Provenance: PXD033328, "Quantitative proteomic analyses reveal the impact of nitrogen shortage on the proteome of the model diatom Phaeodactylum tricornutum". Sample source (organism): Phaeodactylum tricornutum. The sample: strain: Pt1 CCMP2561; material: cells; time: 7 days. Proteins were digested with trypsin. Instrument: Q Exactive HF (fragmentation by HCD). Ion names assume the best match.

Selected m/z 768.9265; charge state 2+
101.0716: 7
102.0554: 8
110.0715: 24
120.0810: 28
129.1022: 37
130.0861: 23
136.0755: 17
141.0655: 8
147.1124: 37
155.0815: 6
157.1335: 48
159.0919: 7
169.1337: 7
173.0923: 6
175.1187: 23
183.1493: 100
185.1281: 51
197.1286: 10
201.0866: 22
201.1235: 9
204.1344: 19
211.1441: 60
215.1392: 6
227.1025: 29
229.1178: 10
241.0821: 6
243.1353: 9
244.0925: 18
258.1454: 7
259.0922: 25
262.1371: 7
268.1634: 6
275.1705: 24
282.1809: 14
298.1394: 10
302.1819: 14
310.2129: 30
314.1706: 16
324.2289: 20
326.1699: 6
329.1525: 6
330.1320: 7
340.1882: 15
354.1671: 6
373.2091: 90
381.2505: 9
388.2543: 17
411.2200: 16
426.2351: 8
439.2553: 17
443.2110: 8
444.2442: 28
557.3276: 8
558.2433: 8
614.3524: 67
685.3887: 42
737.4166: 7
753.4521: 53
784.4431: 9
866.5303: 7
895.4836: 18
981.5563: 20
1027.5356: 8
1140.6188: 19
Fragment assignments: y3 (373.21), y7 (753.45), b2 (185.13), a2 (157.13), y1 (147.11), y1-H2O (129.10), internal IPV (310.21), y4 (444.24), y1-NH3 (130.09), y9 (981.56), internal LDIP (439.26), internal LAPE (411.22), b3 (314.17), internal APE (298.14), internal PVLA (381.25), b4 (443.21), y5 (557.33), E immonium (102.06), y4-H2O (426.24), y2-H2O (258.15), y8 (866.53), internal DIP (326.17)
Proposed peptide: LAEELDIPVLAPEK
Certainty: almost certain
Modified residues: none
Mass error: -4.0 ppm
Share of listed intensity explained: 41%
Cleavages seen: 10 of 13
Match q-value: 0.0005
Protein match: Methionyl-tRNA formyltransferase, mitochondrial (PTTT1_LOCUS49950, A0A8J9TYH8)
Position in protein: 58-71
Species: Phaeodactylum tricornutum
Measured neutral mass: 1535.838 Da
Further peaks fit a co-eluting peptide: LAPILDQVAPEIAGK, 2+, precursor 767.95. Ions: y2 (204.13), y3 (275.17), b3 (282.18), y4 (388.25), y6 (614.35), y7 (685.39), y10 (1027.54), y11 (1140.62)